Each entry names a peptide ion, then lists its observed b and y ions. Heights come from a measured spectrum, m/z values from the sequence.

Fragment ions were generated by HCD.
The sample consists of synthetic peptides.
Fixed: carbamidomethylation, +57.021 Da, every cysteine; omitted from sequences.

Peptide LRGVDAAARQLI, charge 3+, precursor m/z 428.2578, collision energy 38
132.102 | 2600 "y1"; 245.186 | 300 "y2"; 270.192 | 800 "b2"; 271.158 | 300 "b5 2+";
306.677 | 200 "b6 2+"; 327.214 | 600 "b3"; 426.282 | 1000 "b4"; 455.764 | 9199 "b9 2+";
519.794 | 3899 "b10 2+"; 529.346 | 1100 "y4"; 541.309 | 10000 "b5"; 576.336 | 300 "b11 2+";
585.341 | 200 "y11 2+"; 600.383 | 4600 "y5"; 612.346 | 3501 "b6"; 671.420 | 2000 "y6";
683.383 | 1100 "b7"; 742.457 | 400 "y7"; 754.421 | 700 "b8"

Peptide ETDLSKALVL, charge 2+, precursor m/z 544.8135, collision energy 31
132.102 | 10000 "y1"; 231.098 | 1500 "b2"; 231.170 | 5698 "y2"; 346.124 | 1899 "b3";
543.386 | 1600 "y5"; 630.419 | 4600 "y6"; 745.373 | 3999 "b7"; 858.457 | 6602 "b8";
957.525 | 2200 "b9"

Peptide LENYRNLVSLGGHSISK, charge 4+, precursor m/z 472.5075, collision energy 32
147.113 | 1700 "y1"; 234.145 | 1700 "y2"; 243.134 | 3601 "b2"; 286.164 | 600 "y5 2+";
314.674 | 500 "y6 2+"; 338.674 | 200 "b5 2+"; 343.185 | 2700 "y7 2+"; 347.229 | 500 "y3";
357.177 | 300 "b3"; 395.696 | 1200 "b6 2+"; 399.727 | 2300 "y8 2+"; 434.261 | 1500 "y4";
443.243 | 3601 "y9 2+"; 456.597 | 200 "y13 3+"; 492.777 | 600 "y10 2+"; 510.951 | 500 "y14 3+";
548.965 | 1400 "y15 3+"; 549.319 | 1000 "y11 2+"; 571.320 | 900 "y5"; 580.972 | 200 "b16 3+";
591.980 | 800 "y16 3+"; 606.341 | 700 "y12 2+"; 628.341 | 1700 "y6"; 630.341 | 200 "b11 2+";
676.341 | 400 "b5"; 684.391 | 200 "y13 2+"; 685.363 | 10000 "y7"; 765.923 | 400 "y14 2+";
790.384 | 3899 "b6"; 798.447 | 2100 "y8"; 885.479 | 6401 "y9"; 887.466 | 700 "y16 2+";
903.468 | 1200 "b7"; 984.547 | 300 "y10"; 1089.569 | 200 "b9"

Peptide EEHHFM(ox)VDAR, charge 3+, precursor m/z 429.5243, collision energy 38
175.119 | 1600 "y1"; 246.156 | 10000 "y2"; 267.109 | 400 "b4 2+"; 340.643 | 100 "b5 2+";
361.183 | 2300 "y3"; 396.151 | 400 "b3"; 446.211 | 200 "y7 2+"; 460.251 | 1100 "y4";
533.210 | 300 "b4"; 607.287 | 200 "y5"; 754.355 | 200 "y6"

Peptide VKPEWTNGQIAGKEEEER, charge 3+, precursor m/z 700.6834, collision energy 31
175.119 | 1000 "y1"; 228.171 | 1600 "b2"; 304.162 | 900 "y2"; 410.196 | 200 "y6 2+";
433.204 | 300 "y3"; 438.707 | 200 "y7 2+"; 474.225 | 500 "y8 2+"; 530.767 | 300 "y9 2+";
562.247 | 500 "y4"; 623.307 | 500 "y11 2+"; 680.329 | 600 "y12 2+"; 691.289 | 1500 "y5";
730.852 | 1300 "y13 2+"; 819.384 | 600 "y6"; 823.892 | 4299 "y14 2+"; 876.406 | 1899 "y7";
888.413 | 1500 "y15 2+"; 936.940 | 10000 "y16 2+"; 947.443 | 2400 "y8"; 1040.516 | 400 "b9";
1060.527 | 1100 "y9"; 1245.607 | 600 "y11"; 1359.650 | 400 "y12"; 1460.698 | 600 "y13"

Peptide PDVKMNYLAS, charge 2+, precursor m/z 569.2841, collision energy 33
106.050 | 4517 "y1"; 177.087 | 10000 "y2"; 213.087 | 8711 "b2"; 290.171 | 430 "y3";
312.155 | 4302 "b3"; 343.171 | 323 "b6 2+"; 424.702 | 6558 "b7 2+"; 440.250 | 2688 "b4";
481.244 | 2473 "b8 2+"; 516.763 | 538 "b9 2+"; 571.291 | 1398 "b5"; 685.334 | 2366 "b6";
826.413 | 645 "y7"; 848.397 | 8496 "b7"; 925.481 | 645 "y8"; 961.481 | 2903 "b8";
1032.518 | 323 "b9"; 1040.508 | 645 "y9"

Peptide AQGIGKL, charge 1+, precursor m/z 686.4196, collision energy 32
200.103 | 3999 "b2"; 257.124 | 10000 "b3"; 260.197 | 2500 "y2"; 317.218 | 6802 "y3";
370.208 | 1600 "b4"; 427.230 | 700 "b5"; 430.302 | 1300 "y4"; 487.324 | 4299 "y5";
555.325 | 1100 "b6"; 615.382 | 400 "y6"

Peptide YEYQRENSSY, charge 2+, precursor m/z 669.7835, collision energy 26
182.081 | 4500 "y1"; 269.113 | 4700 "y2"; 293.113 | 10000 "b2"; 356.145 | 900 "y3";
456.177 | 700 "b3"; 470.188 | 200 "y4"; 492.215 | 800 "b7 2+"; 523.731 | 1200 "y8 2+";
535.731 | 1400 "b8 2+"; 579.247 | 800 "b9 2+"; 584.235 | 200 "b4"; 588.252 | 200 "y9 2+";
740.336 | 500 "b5"; 755.332 | 1100 "y6"; 869.379 | 600 "b6"; 883.390 | 1200 "y7";
983.422 | 1200 "b7"; 1046.454 | 4700 "y8"; 1070.454 | 1600 "b8"; 1157.486 | 1300 "b9";
1175.496 | 900 "y9"

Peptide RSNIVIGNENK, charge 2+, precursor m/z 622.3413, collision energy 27
147.113 | 2900 "y1"; 261.156 | 6899 "y2"; 342.214 | 200 "b6 2+"; 358.183 | 500 "b3";
390.198 | 800 "y3"; 471.267 | 2300 "b4"; 492.267 | 1000 "b9 2+"; 504.241 | 800 "y4";
549.289 | 200 "b10 2+"; 561.263 | 5200 "y5"; 570.336 | 7002 "b5"; 674.347 | 2700 "y6";
683.420 | 10000 "b6"; 740.441 | 1801 "b7"; 773.415 | 1000 "y7"; 854.484 | 3501 "b8";
983.527 | 8198 "b9"; 1000.542 | 400 "y9"; 1087.574 | 500 "y10"; 1097.570 | 3401 "b10"

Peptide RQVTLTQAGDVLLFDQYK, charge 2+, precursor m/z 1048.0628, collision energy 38
147.113 | 1500 "y1"; 285.167 | 400 "b2"; 310.176 | 2200 "y2"; 384.235 | 500 "b3";
438.235 | 800 "y3"; 485.283 | 600 "b4"; 535.783 | 1200 "b10 2+"; 553.262 | 1100 "y4";
585.317 | 400 "b11 2+"; 598.367 | 1500 "b5"; 699.415 | 1300 "b6"; 700.330 | 700 "y5";
813.414 | 500 "y6"; 827.473 | 1400 "b7"; 898.510 | 500 "b8"; 926.498 | 300 "y7";
955.532 | 600 "b9"; 1070.559 | 10000 "b10"; 1169.627 | 2400 "b11"; 1282.711 | 2300 "b12";
1395.795 | 900 "b13"; 1657.891 | 1600 "b15"

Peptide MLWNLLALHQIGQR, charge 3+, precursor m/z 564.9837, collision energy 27
175.119 | 500 "y1"; 245.132 | 2000 "b2"; 360.199 | 400 "y3"; 369.704 | 400 "y6 2+";
426.246 | 600 "y7 2+"; 461.764 | 700 "y8 2+"; 473.283 | 500 "y4"; 518.307 | 1801 "y9 2+";
574.849 | 1899 "y10 2+"; 601.342 | 600 "y5"; 631.870 | 2800 "y11 2+"; 724.910 | 10000 "y12 2+";
738.401 | 1000 "y6"; 781.452 | 1801 "y13 2+"; 851.485 | 600 "y7"; 922.522 | 600 "y8"

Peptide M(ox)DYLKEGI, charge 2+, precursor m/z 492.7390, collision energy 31
132.102 | 3701 "y1"; 189.123 | 3000 "y2"; 263.070 | 7598 "b2"; 318.166 | 800 "y3";
361.708 | 500 "y6 2+"; 426.133 | 6899 "b3"; 427.192 | 400 "b7 2+"; 446.261 | 10000 "y4";
539.217 | 1000 "b4"; 559.345 | 9302 "y5"; 722.408 | 5498 "y6"; 796.355 | 700 "b6";
837.435 | 2800 "y7"; 853.376 | 1300 "b7"

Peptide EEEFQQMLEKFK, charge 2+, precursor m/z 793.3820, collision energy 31
147.113 | 5098 "y1"; 259.092 | 8237 "b2"; 294.181 | 10000 "y2"; 388.135 | 7842 "b3";
422.276 | 8237 "y3"; 526.284 | 980 "y8 2+"; 535.203 | 1372 "b4"; 551.319 | 6470 "y4";
599.818 | 4902 "y9 2+"; 663.262 | 980 "b5"; 664.339 | 2549 "y10 2+"; 664.403 | 3921 "y5";
728.861 | 1960 "y11 2+"; 791.321 | 1177 "b6"; 795.443 | 7451 "y6"; 922.361 | 784 "b7";
923.502 | 6860 "y7"; 1051.560 | 5293 "y8"; 1164.488 | 588 "b9"; 1198.629 | 4902 "y9";
1327.672 | 2549 "y10"; 1439.651 | 784 "b11"